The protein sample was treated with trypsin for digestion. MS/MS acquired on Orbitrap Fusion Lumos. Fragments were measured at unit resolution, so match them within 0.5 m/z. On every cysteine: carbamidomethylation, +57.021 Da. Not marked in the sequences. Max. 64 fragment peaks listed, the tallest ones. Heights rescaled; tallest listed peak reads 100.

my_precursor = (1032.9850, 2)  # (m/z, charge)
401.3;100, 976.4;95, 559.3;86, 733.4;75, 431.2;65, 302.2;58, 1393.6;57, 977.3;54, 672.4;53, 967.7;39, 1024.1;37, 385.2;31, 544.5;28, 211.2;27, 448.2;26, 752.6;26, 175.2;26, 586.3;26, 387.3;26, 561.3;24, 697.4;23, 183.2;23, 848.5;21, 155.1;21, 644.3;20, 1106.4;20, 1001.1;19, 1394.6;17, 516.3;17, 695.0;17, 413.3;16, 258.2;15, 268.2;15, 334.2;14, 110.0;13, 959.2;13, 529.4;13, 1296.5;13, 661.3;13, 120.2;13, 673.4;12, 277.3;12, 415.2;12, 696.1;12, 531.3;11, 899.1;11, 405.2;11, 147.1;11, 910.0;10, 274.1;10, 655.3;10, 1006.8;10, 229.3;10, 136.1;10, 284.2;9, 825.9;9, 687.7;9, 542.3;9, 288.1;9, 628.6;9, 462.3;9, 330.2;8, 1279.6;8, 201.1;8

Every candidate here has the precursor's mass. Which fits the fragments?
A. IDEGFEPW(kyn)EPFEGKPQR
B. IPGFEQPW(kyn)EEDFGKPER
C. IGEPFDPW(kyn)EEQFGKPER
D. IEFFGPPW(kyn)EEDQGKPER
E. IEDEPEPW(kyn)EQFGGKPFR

B, peptide IPGFEQPW(kyn)EEDFGKPER. Matched b and y ions by option: 8 for A, 20 for B, 8 for C, 7 for D and 4 for E.

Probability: 0.90
Annotated peaks: 175.2 y_1; 401.3 y_3; 529.4 y_4; 586.3 y_5; 733.4 y_6; 848.5 y_7; 1106.4 y_9; 1296.5 y_10; 1393.6 y_11; 697.4 y_11++; 825.9 y_13++; 976.4 y_16++; 211.2 b_2; 268.2 b_3; 415.2 b_4; 672.4 b_6; 1279.6 y_10-NH3; 967.7 y_16-H2O++; 655.3 b_6-NH3; 183.2 a_2; 387.3 a_4; 516.3 a_5; 1024.1 prec-H2O++; 120.2 immonium F; 673.4 b_6 M+1; 1394.6 y_11 M+1